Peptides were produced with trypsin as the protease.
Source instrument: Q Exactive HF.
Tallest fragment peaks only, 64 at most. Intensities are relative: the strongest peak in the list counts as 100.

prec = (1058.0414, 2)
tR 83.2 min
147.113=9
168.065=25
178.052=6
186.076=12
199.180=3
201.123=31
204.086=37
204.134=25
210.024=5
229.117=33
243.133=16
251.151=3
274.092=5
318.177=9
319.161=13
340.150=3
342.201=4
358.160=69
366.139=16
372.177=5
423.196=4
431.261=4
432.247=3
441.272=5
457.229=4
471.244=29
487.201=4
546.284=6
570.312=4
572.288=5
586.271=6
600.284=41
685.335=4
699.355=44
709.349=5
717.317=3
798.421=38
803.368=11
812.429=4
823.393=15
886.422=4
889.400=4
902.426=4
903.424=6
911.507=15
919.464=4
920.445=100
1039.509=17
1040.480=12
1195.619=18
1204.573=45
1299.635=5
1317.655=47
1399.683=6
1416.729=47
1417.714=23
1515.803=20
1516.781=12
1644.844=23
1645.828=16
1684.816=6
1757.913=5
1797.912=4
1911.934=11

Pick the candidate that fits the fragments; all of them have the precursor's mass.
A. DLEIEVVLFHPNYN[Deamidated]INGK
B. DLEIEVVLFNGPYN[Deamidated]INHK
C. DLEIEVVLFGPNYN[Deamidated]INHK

A, that is, DLEIEVVLFHPNYN[Deamidated]INGK.

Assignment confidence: 90%
Could also be: DLEIEVVLFHPNYNIN[Deamidated]GK (5%)
What each peak is (top candidate):
* 147.11 = y1
* 201.12 = a2
* 204.13 = y2
* 229.12 = b2
* 243.13 = internal-LE
* 318.18 = y3
* 340.15 = b3-H2O
* 342.20 = internal-IEV
* 358.16 = b3
* 372.18 = internal-EIE
* 431.26 = y4
* 441.27 = internal-IEVV
* 471.24 = b4
* 546.28 = y5
* 572.29 = a5
* 600.28 = b5
* 699.36 = b6
* 709.35 = y6
* 717.32 = internal-PNYN[Deamidated]IN
* 798.42 = b7
* 823.39 = y7
* 903.42 = y8-NH3
* 911.51 = b8
* 920.45 = y8
* 1040.48 = y9-NH3
* 1204.57 = y10
* 1317.66 = y11
* 1416.73 = y12
* 1515.80 = y13
* 1644.84 = y14
* 1684.82 = b14
* 1757.91 = y15
* 1797.91 = b15
* 1911.93 = b16